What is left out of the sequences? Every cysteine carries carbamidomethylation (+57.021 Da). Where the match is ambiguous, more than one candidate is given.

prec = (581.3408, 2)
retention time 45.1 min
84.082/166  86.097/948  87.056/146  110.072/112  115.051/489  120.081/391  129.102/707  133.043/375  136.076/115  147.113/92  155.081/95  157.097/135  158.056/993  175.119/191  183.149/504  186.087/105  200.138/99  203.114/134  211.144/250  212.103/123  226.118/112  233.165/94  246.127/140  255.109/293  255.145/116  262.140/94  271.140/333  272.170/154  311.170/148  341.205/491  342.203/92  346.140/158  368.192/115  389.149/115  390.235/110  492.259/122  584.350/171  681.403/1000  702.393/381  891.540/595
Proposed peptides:
1) (+43.01)-NLPLPGGVVPR: very strong
Modifications: carbamylation on the N-terminus
Precursor error: +0.4 ppm
Share of listed intensity explained: 70%
Backbone bonds with an ion: 7 of 10
Source protein: Galectin-3 (LGALS3, P17931)
Location: 119-129
Measured neutral mass: 1160.667 Da
Peak identities: 86.097 [immonium L/I]; 87.056 [immonium N]; 115.051 [internal GG]; 129.102 [internal GV-CO]; 155.081 [internal PG]; 157.097 [internal GV]; 158.056 [b1]; 175.119 [y1]; 183.149 [internal LP-CO]; 211.144 [internal LP]; 212.103 [internal PGG]; 255.145 [y2-NH3]; 271.140 [b2]; 272.170 [y2]; 311.170 [internal PGGV]; 341.205 [y7²⁺]; 368.192 [b3]; 584.350 [y6]; 681.403 [y7]; 891.540 [y9]

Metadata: Species of origin: Homo sapiens. Fragmentation: HCD.